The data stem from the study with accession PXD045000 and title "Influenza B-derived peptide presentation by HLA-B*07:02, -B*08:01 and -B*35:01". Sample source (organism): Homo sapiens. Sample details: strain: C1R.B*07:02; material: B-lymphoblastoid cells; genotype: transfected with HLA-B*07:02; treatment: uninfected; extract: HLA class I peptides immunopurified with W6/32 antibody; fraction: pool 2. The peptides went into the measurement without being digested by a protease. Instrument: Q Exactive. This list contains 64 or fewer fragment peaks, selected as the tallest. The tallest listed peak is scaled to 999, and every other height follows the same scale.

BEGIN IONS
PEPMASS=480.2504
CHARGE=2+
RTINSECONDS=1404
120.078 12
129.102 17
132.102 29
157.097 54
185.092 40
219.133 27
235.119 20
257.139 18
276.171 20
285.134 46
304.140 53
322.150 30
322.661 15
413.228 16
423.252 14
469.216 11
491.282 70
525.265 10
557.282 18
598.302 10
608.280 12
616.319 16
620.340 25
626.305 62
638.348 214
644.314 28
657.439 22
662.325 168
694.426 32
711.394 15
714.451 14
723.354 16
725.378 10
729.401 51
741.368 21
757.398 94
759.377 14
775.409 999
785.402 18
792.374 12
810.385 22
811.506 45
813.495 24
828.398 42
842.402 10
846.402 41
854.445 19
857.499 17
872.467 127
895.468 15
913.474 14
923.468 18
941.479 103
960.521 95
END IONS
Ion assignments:
imm. F 120.078
y1 132.102
a2 157.097
b2 185.092
y2 219.133
int PH 235.119
int HF-CO 257.139
int FK 276.171
int HF 285.134
b3-H2O 304.140
b3 322.150
int HFK 413.228
b4 469.216
y5 491.282
y6-H2O 620.340
y6 638.348
b7-H2O 723.354
b7 741.368
y7-H2O 757.398
y7 775.409
b8-H2O 810.385
b8 828.398
y8-H2O 854.445
y8 872.467
Sequence: SPHFKSGSL
Estimated probability: 0.99
Mods: none | Calculated mass: 958.4872 Da | Explained intensity: 68% | Bonds covered: 6 of 8 | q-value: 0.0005 | Protein's organism: Homo sapiens | Order taken from the database: K5-G7